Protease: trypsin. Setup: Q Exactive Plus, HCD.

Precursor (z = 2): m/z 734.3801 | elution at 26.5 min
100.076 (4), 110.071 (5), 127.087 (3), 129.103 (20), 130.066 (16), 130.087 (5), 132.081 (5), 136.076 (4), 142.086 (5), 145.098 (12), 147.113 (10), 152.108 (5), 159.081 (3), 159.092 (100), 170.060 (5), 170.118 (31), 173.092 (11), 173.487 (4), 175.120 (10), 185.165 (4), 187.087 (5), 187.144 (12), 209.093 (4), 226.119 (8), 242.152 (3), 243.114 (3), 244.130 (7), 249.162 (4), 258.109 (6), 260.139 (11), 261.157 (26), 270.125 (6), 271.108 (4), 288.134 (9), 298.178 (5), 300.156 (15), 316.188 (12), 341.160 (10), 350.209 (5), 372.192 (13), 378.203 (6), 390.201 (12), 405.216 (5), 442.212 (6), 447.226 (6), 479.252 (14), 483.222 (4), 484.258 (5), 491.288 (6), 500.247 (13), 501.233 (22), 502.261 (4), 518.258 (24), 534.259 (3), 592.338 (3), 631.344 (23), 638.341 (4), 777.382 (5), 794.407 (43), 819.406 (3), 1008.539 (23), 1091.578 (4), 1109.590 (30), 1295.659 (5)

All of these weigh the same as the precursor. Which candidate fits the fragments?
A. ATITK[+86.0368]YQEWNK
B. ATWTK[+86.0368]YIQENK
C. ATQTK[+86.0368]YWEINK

Best fit: B

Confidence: 90%
Peak labels:
* 129.103 = y1-H2O
* 130.087 = y1-NH3
* 136.076 = imm. Y
* 145.098 = a2
* 147.113 = y1
* 159.092 = imm. W
* 173.092 = b2
* 242.152 = int(IQ)
* 244.130 = y2-NH3
* 258.109 = int(QE)
* 260.139 = int(TW-CO)
* 261.157 = y2
* 270.125 = int(TW-H2O)
* 288.134 = int(TW)
* 298.178 = int(TK[+86.0368]-H2O)
* 316.188 = int(TK[+86.0368])
* 341.160 = b3-H2O
* 350.209 = int(K[+86.0368]Y-CO)
* 372.192 = y3-H2O
* 378.203 = int(K[+86.0368]Y)
* 390.201 = y3
* 405.216 = int(YIQ)
* 442.212 = b4-H2O
* 479.252 = int(TK[+86.0368]Y)
* 491.288 = int(K[+86.0368]YI)
* 500.247 = y4-H2O
* 501.233 = y4-NH3
* 518.258 = y4
* 534.259 = int(YIQE)
* 592.338 = int(TK[+86.0368]YI)
* 631.344 = y5
* 777.382 = y6-NH3
* 794.407 = y6
* 819.406 = b6-H2O
* 1008.539 = y7
* 1091.578 = y8-H2O
* 1109.590 = y8
* 1295.659 = y9